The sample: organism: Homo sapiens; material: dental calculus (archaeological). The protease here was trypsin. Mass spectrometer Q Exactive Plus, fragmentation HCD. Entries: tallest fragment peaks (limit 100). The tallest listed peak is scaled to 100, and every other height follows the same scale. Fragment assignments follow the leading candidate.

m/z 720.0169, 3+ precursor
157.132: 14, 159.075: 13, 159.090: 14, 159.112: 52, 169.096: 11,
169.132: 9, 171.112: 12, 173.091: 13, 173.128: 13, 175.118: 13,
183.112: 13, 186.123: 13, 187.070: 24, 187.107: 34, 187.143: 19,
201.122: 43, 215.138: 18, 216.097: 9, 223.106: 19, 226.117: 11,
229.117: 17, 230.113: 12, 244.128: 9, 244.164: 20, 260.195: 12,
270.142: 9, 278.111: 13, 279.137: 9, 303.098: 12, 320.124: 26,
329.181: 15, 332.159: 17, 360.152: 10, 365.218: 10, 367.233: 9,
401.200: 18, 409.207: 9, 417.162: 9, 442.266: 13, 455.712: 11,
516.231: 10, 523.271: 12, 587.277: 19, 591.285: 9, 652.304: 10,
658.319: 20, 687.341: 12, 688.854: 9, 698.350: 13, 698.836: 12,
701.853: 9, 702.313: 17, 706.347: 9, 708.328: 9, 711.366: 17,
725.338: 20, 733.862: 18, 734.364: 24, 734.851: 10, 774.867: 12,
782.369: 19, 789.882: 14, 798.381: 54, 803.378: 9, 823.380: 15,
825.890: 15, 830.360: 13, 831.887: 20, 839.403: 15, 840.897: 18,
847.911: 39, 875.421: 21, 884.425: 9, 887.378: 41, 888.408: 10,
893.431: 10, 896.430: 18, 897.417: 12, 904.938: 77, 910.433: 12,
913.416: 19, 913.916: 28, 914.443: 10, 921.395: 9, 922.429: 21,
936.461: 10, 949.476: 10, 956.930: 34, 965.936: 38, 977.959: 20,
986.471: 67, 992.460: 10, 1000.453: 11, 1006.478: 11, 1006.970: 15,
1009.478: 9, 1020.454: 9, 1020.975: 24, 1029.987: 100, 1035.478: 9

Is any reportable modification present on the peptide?
Yes, it is modified: deamidation on Q12.

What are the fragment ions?
| m/z | ion |
|---|---|
| 159.112 | a2 |
| 169.096 | b2-18 |
| 187.107 | b2 |
| 244.128 | y2-18 |
| 332.159 | b3-18 |
| 401.200 | internal VEAT |
| 409.207 | y3 |
| 455.712 | y7^2+ |
| 698.350 | y11^2+ |
| 733.862 | y12^2+ |
| 734.364 | y12^2+ iso1 |
| 789.882 | y13-17^2+ |
| 798.381 | y13^2+ |
| 839.403 | y14-17^2+ |
| 847.911 | y14^2+ |
| 875.421 | b15^2+ |
| 896.430 | y15-17^2+ |
| 904.938 | y15^2+ |
| 910.433 | y7 |
| 977.959 | y16-17^2+ |
| 986.471 | y16^2+ |
| 1006.478 | b17^2+ |
| 1020.975 | y17-18^2+ |
| 1029.987 | y17^2+ |

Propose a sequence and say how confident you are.
1) VSYNVEATRVEQ[Deamidated]RTDFDK (90%)

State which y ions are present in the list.
y3, y7, y11, y12, y13, y14, y15, y16 and y17.

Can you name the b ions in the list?
b2, b15 and b17.

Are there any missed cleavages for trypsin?
2; cleavage was missed after R9 and R13.